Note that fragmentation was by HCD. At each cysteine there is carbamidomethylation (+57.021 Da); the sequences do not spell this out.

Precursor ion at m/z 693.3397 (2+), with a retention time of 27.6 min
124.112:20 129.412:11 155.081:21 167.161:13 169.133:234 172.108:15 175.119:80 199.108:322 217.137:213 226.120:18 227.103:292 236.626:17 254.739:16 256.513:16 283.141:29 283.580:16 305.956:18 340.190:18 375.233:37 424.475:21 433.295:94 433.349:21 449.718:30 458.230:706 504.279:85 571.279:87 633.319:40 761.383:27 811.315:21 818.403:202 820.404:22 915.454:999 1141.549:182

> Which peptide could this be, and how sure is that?
  IMPEPGQEETVR 0.99

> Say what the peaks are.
[(155.081, "internal PG"), (175.119, "y1"), (199.108, "internal PE-CO"), (217.137, "a2"), (227.103, "internal PE"), (283.141, "internal PGQ"), (375.233, "y3"), (449.718, "y8-NH3++"), (458.230, "y8++"), (504.279, "y4"), (571.279, "y10++"), (633.319, "y5"), (761.383, "y6"), (818.403, "y7"), (915.454, "y8"), (1141.549, "y10")]

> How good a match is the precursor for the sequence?
The deviation from the calculated m/z of 693.3401 is -0.6 ppm.